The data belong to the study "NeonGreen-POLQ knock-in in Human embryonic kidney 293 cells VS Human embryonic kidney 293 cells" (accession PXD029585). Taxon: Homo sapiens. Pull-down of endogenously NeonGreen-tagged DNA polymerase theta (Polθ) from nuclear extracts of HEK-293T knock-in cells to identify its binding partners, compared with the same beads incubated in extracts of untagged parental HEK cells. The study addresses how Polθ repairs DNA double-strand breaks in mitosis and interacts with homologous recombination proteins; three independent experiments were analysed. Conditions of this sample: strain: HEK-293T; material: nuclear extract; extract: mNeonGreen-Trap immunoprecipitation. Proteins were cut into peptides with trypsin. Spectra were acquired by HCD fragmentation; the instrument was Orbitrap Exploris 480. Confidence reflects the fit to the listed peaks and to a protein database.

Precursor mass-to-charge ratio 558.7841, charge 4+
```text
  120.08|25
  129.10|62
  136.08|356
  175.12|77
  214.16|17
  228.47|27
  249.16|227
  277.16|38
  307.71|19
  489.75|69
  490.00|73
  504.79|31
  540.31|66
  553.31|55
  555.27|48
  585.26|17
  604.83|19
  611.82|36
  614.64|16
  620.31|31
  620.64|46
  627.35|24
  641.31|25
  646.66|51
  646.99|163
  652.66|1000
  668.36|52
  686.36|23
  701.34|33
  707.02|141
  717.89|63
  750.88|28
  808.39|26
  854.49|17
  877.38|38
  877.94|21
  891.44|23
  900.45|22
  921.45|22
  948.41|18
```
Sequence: IYPSRDEYEAHQERVLAR
Confidence in the match: confident
Next best: none close
Molecular formula: C97H150N30O31
Explained intensity: 75%
Backbone bonds with an ion: 11 of 17
Protein's organism: Homo sapiens
Precursor neutral mass: 2231.107 Da
Fragment ions:
- 652.66: y16(3+)
- 136.08: Y immonium
- 249.16: a2
- 707.02: y17(3+)
- 175.12: y1
- 490.00: y16(4+)+i
- 489.75: y16(4+)
- 540.31: y9(2+)
- 620.64: y15(3+)+i
- 277.16: b2
- 504.79: y8(2+)
- 620.31: y15(3+)
- 750.88: y12(2+)
- 808.39: y13(2+)
- 686.36: y11(2+)
- 921.45: y15-17(2+)
- 877.94: y14-17(2+)
- 604.83: y10(2+)
- 307.71: y5(2+)
- 854.49: y7-17
- 585.26: internal PSRDE